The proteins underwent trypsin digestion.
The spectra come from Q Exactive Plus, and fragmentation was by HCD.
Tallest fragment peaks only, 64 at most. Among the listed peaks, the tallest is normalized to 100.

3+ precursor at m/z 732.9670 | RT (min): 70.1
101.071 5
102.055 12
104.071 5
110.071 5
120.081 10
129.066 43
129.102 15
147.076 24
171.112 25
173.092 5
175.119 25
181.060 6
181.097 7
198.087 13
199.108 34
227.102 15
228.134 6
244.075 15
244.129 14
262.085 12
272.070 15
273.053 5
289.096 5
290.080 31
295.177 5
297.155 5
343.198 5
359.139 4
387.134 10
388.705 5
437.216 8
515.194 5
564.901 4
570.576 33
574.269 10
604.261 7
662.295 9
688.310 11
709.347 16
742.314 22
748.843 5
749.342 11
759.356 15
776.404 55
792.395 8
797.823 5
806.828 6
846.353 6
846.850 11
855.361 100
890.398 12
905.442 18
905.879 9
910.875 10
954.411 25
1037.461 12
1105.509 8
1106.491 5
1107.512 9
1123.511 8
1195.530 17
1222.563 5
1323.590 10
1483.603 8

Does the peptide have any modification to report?
Yes, namely carbamidomethylation on C2 and carbamidomethylation on C7.

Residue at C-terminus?
R = arginine.

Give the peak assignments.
{"855.361": "y15^2", "129.066": "internal GA", "199.108": "internal PT", "290.080": "b2", "171.112": "internal PT-CO", "175.119": "y1", "954.411": "y17^2", "742.314": "y13^2", "1195.530": "y10", "759.356": "y6", "227.102": "internal PE", "272.070": "b2-H2O", "1037.461": "y8", "262.085": "a2", "102.055": "a1", "890.398": "y7", "846.850": "y15-NH3^2", "688.310": "y5", "387.134": "b3", "574.269": "y4", "120.081": "F immonium", "1323.590": "y12", "662.295": "y12^2", "905.879": "y16^2", "437.216": "y3", "1483.603": "y13", "604.261": "y16^3", "181.097": "internal PT-H2O", "806.828": "y14^2", "846.353": "y15-H2O^2", "110.071": "H immonium", "515.194": "internal PEC(cam)GA", "797.823": "y14-H2O^2", "101.071": "internal GA-CO", "289.096": "internal C(cam)GA", "359.139": "a3"}

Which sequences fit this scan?
EC(cam)PTPEC(cam)GAGTFMANHFDR
Match confidence: 99%